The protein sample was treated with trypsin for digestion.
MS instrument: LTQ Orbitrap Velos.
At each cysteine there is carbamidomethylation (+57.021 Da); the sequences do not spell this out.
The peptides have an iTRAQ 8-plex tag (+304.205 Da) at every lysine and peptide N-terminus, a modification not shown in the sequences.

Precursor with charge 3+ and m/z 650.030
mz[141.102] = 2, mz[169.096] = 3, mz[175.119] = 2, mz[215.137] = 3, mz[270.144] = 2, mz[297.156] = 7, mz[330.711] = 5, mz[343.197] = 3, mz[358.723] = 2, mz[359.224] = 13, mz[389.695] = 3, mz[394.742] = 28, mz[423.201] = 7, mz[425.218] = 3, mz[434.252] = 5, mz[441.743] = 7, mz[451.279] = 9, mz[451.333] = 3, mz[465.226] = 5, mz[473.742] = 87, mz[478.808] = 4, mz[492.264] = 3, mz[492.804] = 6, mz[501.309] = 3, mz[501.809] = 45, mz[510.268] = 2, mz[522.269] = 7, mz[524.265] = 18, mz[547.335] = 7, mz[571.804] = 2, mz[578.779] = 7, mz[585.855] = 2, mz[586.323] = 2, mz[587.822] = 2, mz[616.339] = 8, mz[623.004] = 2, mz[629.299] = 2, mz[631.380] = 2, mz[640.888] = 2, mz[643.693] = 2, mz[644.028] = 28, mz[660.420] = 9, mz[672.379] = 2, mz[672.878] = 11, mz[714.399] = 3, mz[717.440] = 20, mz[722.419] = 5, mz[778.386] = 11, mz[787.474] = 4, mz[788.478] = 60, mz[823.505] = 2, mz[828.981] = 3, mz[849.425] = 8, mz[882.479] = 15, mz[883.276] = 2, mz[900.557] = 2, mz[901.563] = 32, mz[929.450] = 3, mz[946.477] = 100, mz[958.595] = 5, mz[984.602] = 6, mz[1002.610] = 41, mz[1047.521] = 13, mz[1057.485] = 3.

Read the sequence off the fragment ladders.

The neutral mass of the precursor (m/z 650.030, 3+) is 1947.068 Da.

Series: y; read from: C-terminus; start: water plus a proton (19.018):
y1 175.119: +156.101 = R
y3 423.201: +248.082 = possibly M(+15.99) + T
y4 522.269: +99.068 = V
y6 778.386: +256.117 = maybe Q + Q
y7 849.425: +71.039 = A
y8 946.477: +97.052 = P
y9 1047.521: +101.044 = T
Last y -> MH+ (whole peptide): 900.55 = an open gap

Here is the b series, read from the N-terminus and starting from a proton (1.007):
b1 434.252: +433.245 = E with the terminal +304.21
b2 547.335: +113.083 = L/I
b3 660.420: +113.085 = L/I
b4 717.440: +57.020 = G
b5 788.478: +71.038 = A
b6 901.563: +113.085 = L/I
b7 1002.610: +101.047 = T

From these steps alone: ELLGALTPA[256.117]V[248.082]R. L is written for L/I.

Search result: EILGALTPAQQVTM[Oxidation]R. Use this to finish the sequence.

256.117 Da is QQ, whose residues add up to 256.117.
248.082 Da is TM[Oxidation], whose residues add up to 248.083.
The peptide's calculated mass is 1947.077 Da.

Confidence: high
Assignments: y8+ (946.48); y8++ (473.74); b5+ (788.48); b7+ (1002.61); b6+ (901.56); parent-H2O+++ (644.03); b4+ (717.44); y9++ (524.27); y8-CH4SO+ (882.48); y9+ (1047.52); y6+ (778.39); b3+ (660.42); y7+ (849.43); y3+ (423.20); y8-CH4SO++ (441.74); PAQ internal (297.16); b2+ (547.34); y4+ (522.27); b7-H2O+ (984.60); b1+ (434.25); y8-NH3++ (465.23); GALT internal (343.20); y7++ (425.22); LT internal (215.14); PA internal (169.10); y6++ (389.70); y8-NH3+ (929.45); y9-CH4SO++ (492.26); y10-H2O++ (571.80); y1+ (175.12); PA-CO internal (141.10); TPA internal (270.14)